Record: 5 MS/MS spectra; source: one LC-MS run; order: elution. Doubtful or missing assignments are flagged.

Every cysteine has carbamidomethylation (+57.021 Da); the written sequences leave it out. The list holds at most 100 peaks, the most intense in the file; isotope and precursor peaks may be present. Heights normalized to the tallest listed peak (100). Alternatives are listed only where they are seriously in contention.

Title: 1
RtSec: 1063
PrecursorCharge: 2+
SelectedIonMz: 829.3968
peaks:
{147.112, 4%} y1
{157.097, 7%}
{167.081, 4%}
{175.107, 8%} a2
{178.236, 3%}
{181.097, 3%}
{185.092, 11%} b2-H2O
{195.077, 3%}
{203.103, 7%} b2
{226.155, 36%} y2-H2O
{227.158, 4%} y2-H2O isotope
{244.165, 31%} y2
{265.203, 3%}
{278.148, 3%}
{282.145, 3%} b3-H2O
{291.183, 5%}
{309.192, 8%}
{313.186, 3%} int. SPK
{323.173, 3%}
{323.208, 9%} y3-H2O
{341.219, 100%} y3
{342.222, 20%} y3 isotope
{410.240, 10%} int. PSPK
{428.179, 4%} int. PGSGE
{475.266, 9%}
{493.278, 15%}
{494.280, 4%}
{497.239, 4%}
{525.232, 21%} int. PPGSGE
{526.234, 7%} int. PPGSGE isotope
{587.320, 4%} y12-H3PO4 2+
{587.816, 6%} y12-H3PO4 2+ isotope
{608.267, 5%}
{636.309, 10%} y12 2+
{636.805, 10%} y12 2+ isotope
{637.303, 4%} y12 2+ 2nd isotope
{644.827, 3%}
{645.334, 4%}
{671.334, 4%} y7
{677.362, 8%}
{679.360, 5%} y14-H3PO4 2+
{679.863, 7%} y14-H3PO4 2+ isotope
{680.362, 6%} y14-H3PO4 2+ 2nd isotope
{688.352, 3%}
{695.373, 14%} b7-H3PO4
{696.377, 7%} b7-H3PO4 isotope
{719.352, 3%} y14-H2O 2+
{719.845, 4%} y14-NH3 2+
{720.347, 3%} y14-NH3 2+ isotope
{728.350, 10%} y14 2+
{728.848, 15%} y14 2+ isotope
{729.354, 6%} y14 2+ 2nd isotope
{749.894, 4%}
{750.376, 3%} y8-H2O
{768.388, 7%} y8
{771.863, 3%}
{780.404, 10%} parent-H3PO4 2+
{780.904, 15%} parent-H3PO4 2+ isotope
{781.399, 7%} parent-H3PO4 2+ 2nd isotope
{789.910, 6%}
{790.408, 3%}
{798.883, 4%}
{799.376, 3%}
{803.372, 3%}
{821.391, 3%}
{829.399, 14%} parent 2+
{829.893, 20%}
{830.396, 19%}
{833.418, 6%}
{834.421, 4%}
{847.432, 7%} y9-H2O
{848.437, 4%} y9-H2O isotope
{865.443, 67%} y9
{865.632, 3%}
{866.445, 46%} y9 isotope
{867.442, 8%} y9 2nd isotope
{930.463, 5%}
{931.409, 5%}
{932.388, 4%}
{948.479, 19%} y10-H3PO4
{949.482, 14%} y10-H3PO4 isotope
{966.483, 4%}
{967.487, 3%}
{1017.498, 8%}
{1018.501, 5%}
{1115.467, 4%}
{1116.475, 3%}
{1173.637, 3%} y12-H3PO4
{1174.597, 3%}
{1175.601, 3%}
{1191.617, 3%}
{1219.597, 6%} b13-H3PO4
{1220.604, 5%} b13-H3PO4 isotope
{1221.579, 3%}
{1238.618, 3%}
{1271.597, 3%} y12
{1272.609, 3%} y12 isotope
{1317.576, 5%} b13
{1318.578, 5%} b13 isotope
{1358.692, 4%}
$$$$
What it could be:
1. TTPSPKT[+79.9663]PPGSGEPPK | secure
Formula: C69H113N18O27P
From protein: Microtubule-associated protein tau (Mapt, P10637)
Taxon: Mus musculus

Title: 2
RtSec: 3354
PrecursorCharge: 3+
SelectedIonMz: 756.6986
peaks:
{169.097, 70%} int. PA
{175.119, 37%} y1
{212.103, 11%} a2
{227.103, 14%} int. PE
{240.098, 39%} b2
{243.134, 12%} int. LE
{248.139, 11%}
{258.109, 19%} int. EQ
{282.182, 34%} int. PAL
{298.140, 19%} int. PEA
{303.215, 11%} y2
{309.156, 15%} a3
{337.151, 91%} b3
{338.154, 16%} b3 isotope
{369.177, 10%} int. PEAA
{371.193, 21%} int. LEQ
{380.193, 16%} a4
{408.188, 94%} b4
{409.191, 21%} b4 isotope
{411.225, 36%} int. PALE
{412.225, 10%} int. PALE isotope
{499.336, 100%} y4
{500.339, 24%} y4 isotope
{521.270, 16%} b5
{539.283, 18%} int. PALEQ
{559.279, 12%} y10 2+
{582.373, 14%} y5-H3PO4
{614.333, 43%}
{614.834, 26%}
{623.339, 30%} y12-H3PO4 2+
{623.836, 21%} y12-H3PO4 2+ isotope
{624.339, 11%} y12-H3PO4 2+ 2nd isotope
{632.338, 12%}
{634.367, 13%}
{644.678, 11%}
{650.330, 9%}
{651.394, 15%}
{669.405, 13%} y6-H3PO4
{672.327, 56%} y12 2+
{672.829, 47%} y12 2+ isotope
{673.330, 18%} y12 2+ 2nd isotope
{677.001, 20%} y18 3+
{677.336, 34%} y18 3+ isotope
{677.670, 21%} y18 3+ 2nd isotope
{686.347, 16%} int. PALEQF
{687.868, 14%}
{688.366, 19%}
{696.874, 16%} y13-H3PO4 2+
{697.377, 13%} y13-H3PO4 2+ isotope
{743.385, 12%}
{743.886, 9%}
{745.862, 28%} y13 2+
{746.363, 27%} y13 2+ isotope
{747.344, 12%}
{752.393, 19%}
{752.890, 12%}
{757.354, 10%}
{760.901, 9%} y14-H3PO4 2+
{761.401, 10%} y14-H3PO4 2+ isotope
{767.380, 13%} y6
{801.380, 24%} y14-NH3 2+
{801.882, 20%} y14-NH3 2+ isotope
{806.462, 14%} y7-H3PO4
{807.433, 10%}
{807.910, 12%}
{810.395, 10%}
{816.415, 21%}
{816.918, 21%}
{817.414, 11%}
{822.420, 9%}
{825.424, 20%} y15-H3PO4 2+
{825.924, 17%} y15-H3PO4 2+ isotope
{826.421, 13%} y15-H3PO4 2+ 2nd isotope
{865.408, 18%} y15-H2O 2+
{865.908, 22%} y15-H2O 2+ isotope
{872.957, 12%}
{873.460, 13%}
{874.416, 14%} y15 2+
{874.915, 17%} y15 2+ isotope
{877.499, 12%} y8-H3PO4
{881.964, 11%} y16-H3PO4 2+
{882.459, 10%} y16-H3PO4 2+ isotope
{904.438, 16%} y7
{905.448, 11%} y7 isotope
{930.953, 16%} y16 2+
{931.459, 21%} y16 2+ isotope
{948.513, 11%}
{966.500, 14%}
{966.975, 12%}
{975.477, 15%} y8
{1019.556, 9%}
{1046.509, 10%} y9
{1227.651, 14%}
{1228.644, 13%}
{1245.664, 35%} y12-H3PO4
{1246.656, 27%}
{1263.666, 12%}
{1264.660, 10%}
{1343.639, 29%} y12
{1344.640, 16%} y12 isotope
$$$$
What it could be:
1. [-17.0265]-QQPALEQFPEAAAHST[+79.9663]PVKR | secure
Formula: C97H151N28O33P

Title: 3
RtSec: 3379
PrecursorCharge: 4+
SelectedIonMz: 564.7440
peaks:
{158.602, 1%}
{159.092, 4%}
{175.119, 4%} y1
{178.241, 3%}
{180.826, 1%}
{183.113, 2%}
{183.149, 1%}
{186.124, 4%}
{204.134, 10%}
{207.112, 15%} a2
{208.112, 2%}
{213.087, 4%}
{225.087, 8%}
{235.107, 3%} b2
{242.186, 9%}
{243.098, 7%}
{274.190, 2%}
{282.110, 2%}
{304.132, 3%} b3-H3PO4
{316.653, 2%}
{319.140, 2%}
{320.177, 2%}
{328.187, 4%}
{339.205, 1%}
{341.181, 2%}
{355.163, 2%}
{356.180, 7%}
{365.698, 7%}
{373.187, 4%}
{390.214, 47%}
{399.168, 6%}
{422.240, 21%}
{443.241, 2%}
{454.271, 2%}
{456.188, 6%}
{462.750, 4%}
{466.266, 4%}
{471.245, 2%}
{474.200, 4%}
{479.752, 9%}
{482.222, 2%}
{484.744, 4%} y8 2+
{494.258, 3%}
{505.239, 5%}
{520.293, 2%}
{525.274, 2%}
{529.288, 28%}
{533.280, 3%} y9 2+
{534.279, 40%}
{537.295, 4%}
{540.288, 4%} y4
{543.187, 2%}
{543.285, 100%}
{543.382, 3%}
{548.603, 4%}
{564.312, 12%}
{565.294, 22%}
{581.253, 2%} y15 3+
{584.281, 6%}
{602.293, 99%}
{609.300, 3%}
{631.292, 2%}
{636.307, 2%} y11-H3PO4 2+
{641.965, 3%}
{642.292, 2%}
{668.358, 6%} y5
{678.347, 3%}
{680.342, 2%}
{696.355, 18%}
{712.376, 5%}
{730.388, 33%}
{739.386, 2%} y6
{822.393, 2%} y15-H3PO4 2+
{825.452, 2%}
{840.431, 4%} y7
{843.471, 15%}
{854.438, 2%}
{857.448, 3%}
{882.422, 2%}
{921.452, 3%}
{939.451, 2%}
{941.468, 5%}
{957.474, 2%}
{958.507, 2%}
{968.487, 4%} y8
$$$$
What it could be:
1. SFS[+79.9663]LGDLSHS[+79.9663]PQTAQHVER | uncertain
2. S[+79.9663]FSLGDLSHS[+79.9663]PQTAQHVER | outside chance
3. SFS[+79.9663]LGDLS[+79.9663]HSPQTAQHVER | outside chance
From protein: Coiled-coil domain-containing protein 177 (Ccdc177, Q3UHB8)
Taxon: Mus musculus

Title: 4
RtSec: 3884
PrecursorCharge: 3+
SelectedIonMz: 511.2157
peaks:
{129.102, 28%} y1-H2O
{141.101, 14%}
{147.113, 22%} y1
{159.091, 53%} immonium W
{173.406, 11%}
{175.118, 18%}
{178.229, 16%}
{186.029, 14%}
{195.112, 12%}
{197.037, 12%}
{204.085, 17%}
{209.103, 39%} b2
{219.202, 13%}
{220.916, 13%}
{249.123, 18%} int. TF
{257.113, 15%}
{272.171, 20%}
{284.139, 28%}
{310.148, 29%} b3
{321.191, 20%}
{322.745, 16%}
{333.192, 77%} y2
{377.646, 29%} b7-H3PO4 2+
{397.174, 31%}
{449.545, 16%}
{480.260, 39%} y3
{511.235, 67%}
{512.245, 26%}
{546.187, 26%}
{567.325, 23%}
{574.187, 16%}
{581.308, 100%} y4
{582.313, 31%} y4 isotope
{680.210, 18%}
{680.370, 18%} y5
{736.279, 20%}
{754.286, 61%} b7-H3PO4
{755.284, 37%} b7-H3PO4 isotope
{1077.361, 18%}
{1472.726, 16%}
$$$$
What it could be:
1. AHTMT[+79.9663]DDVTFWK | probable
2. AHT[+79.9663]MTDDVTFWK | outside chance
Formula: C65H95N16O23PS
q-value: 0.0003

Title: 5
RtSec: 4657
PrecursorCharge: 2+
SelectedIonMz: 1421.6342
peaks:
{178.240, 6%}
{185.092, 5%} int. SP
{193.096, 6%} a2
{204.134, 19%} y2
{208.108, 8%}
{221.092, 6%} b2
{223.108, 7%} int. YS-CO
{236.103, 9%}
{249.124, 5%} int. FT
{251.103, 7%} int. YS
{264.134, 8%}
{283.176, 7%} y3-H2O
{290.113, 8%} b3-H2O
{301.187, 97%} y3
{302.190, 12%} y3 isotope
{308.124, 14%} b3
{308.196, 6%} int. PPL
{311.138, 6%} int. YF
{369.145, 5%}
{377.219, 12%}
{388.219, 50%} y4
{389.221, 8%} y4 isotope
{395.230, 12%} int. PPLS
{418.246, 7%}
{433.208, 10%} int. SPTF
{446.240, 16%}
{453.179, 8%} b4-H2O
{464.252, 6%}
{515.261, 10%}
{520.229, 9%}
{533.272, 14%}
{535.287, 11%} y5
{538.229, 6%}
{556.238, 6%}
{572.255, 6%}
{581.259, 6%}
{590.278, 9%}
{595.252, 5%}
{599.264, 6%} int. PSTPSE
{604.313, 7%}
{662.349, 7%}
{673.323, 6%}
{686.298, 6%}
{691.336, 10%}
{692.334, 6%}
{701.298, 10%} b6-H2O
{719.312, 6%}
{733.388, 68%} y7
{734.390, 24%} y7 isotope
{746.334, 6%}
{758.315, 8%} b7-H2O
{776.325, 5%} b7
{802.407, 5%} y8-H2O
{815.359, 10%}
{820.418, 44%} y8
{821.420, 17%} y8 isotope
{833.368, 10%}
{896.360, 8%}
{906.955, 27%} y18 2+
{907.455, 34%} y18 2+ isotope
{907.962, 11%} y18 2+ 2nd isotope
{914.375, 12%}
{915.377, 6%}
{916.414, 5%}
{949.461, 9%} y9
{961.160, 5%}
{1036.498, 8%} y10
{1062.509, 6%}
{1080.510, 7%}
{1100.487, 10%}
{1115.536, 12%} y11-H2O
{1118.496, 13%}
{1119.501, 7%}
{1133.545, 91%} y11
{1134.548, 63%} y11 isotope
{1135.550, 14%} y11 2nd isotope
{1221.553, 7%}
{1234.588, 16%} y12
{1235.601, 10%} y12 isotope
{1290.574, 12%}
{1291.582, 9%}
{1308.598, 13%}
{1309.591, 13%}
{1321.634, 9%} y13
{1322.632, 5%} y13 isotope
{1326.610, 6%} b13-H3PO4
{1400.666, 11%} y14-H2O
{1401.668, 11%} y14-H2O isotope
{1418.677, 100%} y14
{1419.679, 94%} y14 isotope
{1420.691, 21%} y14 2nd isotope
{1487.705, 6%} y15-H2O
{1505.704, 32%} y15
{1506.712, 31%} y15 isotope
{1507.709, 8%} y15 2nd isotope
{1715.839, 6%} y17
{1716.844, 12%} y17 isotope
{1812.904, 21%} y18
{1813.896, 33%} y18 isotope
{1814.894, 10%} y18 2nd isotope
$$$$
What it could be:
1. GYSYFTGSS[+79.9663]PPLSPSTPSESPTFSPGK | favoured
2. GYSYFTGS[+79.9663]SPPLSPSTPSESPTFSPGK | outside chance
From protein: Protein bassoon (Bsn, O88737)
Taxon: Mus musculus

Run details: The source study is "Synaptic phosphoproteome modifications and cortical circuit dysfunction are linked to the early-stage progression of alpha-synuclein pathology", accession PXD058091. The sample was prepared from Mus musculus. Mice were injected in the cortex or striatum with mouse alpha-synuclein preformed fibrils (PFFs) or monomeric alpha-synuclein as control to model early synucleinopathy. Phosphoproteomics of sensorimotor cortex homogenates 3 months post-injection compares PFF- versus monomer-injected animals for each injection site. Protease used: trypsin. Measured on Orbitrap Fusion Lumos (HCD).